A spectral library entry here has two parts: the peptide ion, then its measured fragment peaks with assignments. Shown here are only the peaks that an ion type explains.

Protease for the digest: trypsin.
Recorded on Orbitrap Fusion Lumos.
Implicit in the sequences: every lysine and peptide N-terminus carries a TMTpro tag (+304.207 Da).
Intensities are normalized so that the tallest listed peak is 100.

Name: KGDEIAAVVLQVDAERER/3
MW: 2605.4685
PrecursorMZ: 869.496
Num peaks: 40
175.119 17 y1
304.162 7 y2
305.214 5 cleaved tag
330.674 35 y5++
455.285 24 b3++
460.263 17 y3
519.806 24 b4++
558.293 9 y9++
576.346 16 b5++
611.867 47 b6++
643.314 9 y5-NH3
647.386 87 b7++
660.342 60 y5
696.920 78 b8++
746.454 57 b9++
758.342 7 y6-NH3
775.367 12 y6
802.995 16 b10++
849.468 35 y15++
863.492 32 prec-H2O+++
863.821 100 prec-NH3+++
909.564 16 b3
916.558 5 b12++
935.483 9 y17++
974.072 18 b13++
984.488 4 y8-H2O
985.470 8 y8-NH3
1002.498 12 y8
1038.606 5 b4
1098.555 9 y9-NH3
1115.579 12 y9
1197.616 12 y10-NH3
1367.731 4 y12-NH3
1384.748 5 y12
1392.843 8 b8
1455.791 5 y13
1491.907 6 b9
1680.879 4 y15-NH3
1697.920 9 y15
1947.138 6 b13
Estimated confidence: 99%

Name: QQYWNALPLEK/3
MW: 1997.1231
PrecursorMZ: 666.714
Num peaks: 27
136.075 15 immonium Y
159.091 23 immonium W
183.149 15 internal LP-CO
211.144 9 internal LP
301.129 11 internal WN
305.213 5 cleaved tag
340.187 5 internal PLE
350.149 5 internal YW
372.167 6 internal WNA
395.753 21 y4++
433.272 19 b1
451.319 30 y1
464.194 3 internal YWN
561.331 50 b2
562.346 7 y2-H2O
580.361 44 y2
693.445 21 y3
696.399 10 a3
707.368 5 b3-NH3
724.393 81 b3
790.498 100 y4
882.481 5 a4
910.474 15 b4
1024.515 19 b5
1067.556 2 a6
1095.551 29 b6
1208.635 4 b7
Estimated confidence: 99%